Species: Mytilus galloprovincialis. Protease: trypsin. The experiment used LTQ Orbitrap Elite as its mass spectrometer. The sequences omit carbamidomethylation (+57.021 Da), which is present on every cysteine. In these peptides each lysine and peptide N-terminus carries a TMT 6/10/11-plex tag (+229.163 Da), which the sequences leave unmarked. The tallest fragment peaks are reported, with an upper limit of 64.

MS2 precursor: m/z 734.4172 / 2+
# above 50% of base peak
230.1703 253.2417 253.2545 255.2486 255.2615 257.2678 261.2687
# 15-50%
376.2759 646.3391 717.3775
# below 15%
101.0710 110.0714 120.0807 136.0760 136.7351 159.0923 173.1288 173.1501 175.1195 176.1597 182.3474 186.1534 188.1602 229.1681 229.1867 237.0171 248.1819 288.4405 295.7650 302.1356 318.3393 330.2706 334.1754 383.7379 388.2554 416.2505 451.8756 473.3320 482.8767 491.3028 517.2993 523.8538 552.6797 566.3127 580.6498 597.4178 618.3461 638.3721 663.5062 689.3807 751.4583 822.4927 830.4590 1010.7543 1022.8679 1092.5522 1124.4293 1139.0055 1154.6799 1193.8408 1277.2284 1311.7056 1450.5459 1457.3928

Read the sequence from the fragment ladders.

The precursor's neutral mass is 1466.820 Da, given m/z 734.4172 and charge 2+.

In the y series, reading runs from the C-terminus and begins at water plus a proton (19.018):
y1 376.2759: +357.2581 = K(+229.16)
y2 491.3028: +115.0269 = D
y3 638.3721: +147.0693 = F
y4 751.4583: +113.0862 = L/I
y5 822.4927: +71.0344 = A
The whole peptide (MH+) lies 645.33 above the last y ion, matching a stretch that the mass alone does not identify

b series read N-terminus first; origin at a proton (1.007):
b1 416.2505: +415.2432 = W with the terminal +229.16
b2 517.2993: +101.0488 = T
b3 646.3391: +129.0398 = E
b4 717.3775: +71.0384 = A
b5 830.4590: +113.0815 = L/I
b7 1092.5522: +262.0932 = a gap consistent with D + F, or M + M
Mass difference, last b ion to MH+ minus H2O: 357.26 = K(+229.16)

Answer: the peptide is WTEALFDK, with calculated mass 1466.818 Da. The mass differences alone cannot distinguish L from I.

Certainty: high, 99%
Fragment annotation: 120.0807 (imm(F)), 159.0923 (imm(W)), 230.1703 (tag ion), 376.2759 (y1), 388.2554 (a1), 416.2505 (b1), 491.3028 (y2), 517.2993 (b2), 618.3461 (a3), 638.3721 (y3), 646.3391 (b3), 689.3807 (a4), 717.3775 (b4), 751.4583 (y4), 822.4927 (y5), 830.4590 (b5), 1092.5522 (b7)